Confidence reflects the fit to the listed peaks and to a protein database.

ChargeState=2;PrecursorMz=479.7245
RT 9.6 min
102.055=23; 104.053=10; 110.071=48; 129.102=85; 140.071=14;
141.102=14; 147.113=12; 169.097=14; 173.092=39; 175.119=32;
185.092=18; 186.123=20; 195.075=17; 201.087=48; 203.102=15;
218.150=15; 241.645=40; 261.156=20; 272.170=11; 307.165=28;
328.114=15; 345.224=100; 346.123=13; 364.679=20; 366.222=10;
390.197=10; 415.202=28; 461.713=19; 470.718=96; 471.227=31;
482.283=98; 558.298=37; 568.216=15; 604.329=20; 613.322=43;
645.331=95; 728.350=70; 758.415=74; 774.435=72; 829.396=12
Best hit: ETDMHGIR
Reliability: secure
Also possible: nothing close
Modified residues: none | Backbone bonds with an ion: 6 of 7 | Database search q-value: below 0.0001 | Neutral mass: 957.434 Da | Order not shown by the fragments: G6-I7
Marked peaks:
345.224	y3
482.283	y4
470.718	precursor-18^2+
728.350	y6
110.071	imm. H
613.322	y5
241.645	y4^2+
175.119	y1
415.202	y7^2+
307.165	y5^2+
102.055	a1
364.679	y6^2+
328.114	b3-18
203.102	a2
346.123	b3
829.396	y7
104.053	imm. M

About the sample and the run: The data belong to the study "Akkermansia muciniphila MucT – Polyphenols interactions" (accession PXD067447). The material is from Akkermansia muciniphila ATCC BAA-835. Recorded for this sample: strain: MucT (ATCC BAA-835); material: cells; medium: basal medium; treatment: vehicle control; time: 21 h. Digestion of the proteins employed trypsin. Recorded with HCD fragmentation (instrument: Orbitrap Exploris 480).